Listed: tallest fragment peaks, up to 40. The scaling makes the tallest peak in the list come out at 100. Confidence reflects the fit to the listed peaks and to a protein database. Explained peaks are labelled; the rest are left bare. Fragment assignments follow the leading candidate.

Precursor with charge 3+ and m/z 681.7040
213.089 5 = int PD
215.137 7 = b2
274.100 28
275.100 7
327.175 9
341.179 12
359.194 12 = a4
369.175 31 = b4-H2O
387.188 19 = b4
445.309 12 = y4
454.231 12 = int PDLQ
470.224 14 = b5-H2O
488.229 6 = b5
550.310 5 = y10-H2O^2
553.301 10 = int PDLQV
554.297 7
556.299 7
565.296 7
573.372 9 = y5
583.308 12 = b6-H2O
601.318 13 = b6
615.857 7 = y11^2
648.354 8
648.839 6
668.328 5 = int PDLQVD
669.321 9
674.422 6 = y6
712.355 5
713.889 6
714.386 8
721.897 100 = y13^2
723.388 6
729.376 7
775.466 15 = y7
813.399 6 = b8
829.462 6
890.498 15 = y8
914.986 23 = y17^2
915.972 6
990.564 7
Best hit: TIGDTIPDLQVDTTQGKIK
P(correct): 99%
Modified residues: none
Bond coverage: 10 of 18
Observed mass: 2042.090 Da
Termini: one end was not made by the enzyme

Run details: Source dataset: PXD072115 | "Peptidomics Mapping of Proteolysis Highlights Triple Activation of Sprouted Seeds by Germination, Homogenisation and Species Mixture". Instrument = timsTOF Pro.